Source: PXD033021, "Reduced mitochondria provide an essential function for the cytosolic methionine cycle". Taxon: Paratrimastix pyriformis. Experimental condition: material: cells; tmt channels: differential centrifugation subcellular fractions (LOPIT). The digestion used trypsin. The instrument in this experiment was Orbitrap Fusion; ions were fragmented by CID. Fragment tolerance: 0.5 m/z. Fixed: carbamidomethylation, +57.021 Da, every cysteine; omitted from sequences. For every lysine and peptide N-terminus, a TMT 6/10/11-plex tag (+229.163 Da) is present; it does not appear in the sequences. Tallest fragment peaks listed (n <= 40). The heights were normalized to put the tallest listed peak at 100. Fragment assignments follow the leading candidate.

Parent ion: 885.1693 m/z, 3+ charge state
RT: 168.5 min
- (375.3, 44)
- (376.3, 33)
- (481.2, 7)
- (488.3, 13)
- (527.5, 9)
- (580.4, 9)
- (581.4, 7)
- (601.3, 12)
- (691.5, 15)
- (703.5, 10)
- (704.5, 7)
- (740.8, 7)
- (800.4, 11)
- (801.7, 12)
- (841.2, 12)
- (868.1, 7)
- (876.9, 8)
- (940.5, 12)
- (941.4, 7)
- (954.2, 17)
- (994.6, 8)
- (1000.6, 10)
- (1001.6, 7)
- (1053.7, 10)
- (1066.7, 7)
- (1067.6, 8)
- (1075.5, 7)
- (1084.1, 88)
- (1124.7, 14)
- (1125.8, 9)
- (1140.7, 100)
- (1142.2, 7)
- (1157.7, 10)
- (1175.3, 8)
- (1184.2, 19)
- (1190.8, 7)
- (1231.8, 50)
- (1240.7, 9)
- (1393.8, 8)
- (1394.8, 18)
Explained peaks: y3 = 375.3, y4 = 488.3, y5 = 601.3, y7 = 800.4, y9 = 1000.6, b7 = 940.5, b8 = 1053.7, b8 2+ = 527.5, b9 = 1124.7, b11 2+ = 691.5, b22 2+ = 1240.7, b17-H2O 2+ = 954.2, b7 13C = 941.4, y9 13C = 1001.6, b9 13C = 1125.8
Top hit: PVIACAVLAQEGSQLSAQILSLR (0.90)
Formula: C113[13C]4H202N31[15N]O35S
Share of listed intensity explained: 30%
Bonds covered: 10 of 22
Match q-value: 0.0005
Protein match: 13 kDa ribonucleoprotein-associated protein (PAPYR_1840, A0ABQ8USA7)
Protein's organism: Paratrimastix pyriformis